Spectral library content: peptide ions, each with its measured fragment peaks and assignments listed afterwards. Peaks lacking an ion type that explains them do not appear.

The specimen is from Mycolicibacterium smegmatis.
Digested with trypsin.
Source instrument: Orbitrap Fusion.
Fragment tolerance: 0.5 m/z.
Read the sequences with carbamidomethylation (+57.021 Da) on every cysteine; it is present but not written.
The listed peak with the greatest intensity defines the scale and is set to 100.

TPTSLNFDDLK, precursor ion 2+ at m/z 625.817
129.2; 73 "y1-H2O"
147.1; 60 "y1"
171.1; 100 "a2"
199.1; 71 "b2"
242.2; 22 "y2-H2O"
260.2; 93 "y2"
300.2; 23 "b3"
369.1; 17 "b4-H2O"
375.3; 29 "y3"
482.3; 15 "b5-H2O"
490.2; 15 "y4"
575.4; 25 "y10++"
637.3; 46 "y5"
751.4; 57 "y6"
864.5; 28 "y7"
865.5; 13 "y7 iso1"
951.5; 80 "y8"
952.4; 26 "y8 iso1"
991.3; 16 "b9"
1052.5; 94 "y9"
1053.5; 35 "y9 iso1"
1149.7; 15 "y10"
Certainty: 0.99

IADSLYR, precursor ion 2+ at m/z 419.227
136.1; 26 "imm. Y"
157.1; 74 "a2 or y1-H2O"
175.1; 65 "y1"
185.1; 32 "b2"
321.2; 45 "y2-NH3"
338.3; 11 "y2"
451.2; 9 "y3"
472.3; 18 "a5"
521.3; 6 "y4-NH3"
538.3; 100 "y4"
539.3; 21 "y4 iso1"
636.2; 5 "y5-NH3"
653.3; 87 "y5"
654.3; 24 "y5 iso1"
706.5; 7 "y6-H2O"
724.4; 85 "y6"
725.4; 24 "y6 iso1"
Certainty: 0.99

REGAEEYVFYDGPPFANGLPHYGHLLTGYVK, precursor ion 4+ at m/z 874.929
120.2; 17 "imm. F"
129.2; 24 "a1 or y1-H2O"
136.1; 100 "imm. Y"
409.2; 15 "y3"
418.3; 22 "b7++"
466.4; 20 "y4"
567.2; 17 "y5"
672.2; 59 "b6"
694.8; 40 "y19+++"
835.4; 91 "b7"
934.4; 82 "b8"
935.6; 28 "b8 iso1"
992.6; 47 "y18++"
1032.2; 18 "y19-H2O++"
1069.8; 50 "y20++"
1081.5; 27 "b9"
1082.6; 16 "b9 iso1"
1127.4; 31 "y21++"
1384.8; 14 "y12"
Certainty: 0.99

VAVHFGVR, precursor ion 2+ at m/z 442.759
143.1; 23 "a2"
157.1; 23 "y1-H2O"
171.1; 26 "b2"
175.1; 53 "y1"
257.1; 12 "y2-NH3"
308.2; 100 "y5++"
331.2; 10 "y3"
393.2; 8 "y7++"
478.2; 44 "y4"
479.2; 11 "y4 iso1"
615.4; 43 "y5"
616.4; 7 "y5 iso1"
785.5; 9 "y7"
Certainty: 0.99

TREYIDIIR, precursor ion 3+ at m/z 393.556
136.1; 100 "imm. Y"
158.1; 20 "y1-NH3"
175.2; 91 "y1"
201.2; 37 "y3++"
240.2; 6 "b2-H2O"
258.2; 25 "b2"
271.2; 25 "y2-NH3"
288.2; 47 "y2"
359.2; 25 "a3"
387.2; 74 "b3"
388.3; 13 "b3 iso1"
401.3; 52 "y3"
402.3; 10 "y3 iso1"
516.4; 80 "y4"
517.3; 24 "y4 iso1"
550.3; 66 "b4"
551.2; 23 "b4 iso1"
778.4; 12 "b6"
Certainty: 0.99

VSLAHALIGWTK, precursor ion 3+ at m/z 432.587
129.1; 54 "y1-H2O"
147.1; 57 "y1"
159.1; 100 "imm. W"
187.2; 22 "b2"
230.2; 21 "y2-H2O"
248.2; 66 "y2"
272.1; 8 "a3"
463.5; 69 "y8++"
491.2; 47 "y4"
499.0; 20 "y9++"
599.0; 16 "y11++"
604.3; 31 "y5"
605.4; 9 "y5 iso1"
717.5; 32 "y6"
718.5; 16 "y6 iso1"
788.5; 49 "y7"
925.5; 15 "y8"
926.5; 8 "y8 iso1"
996.6; 9 "y9"
Certainty: 0.99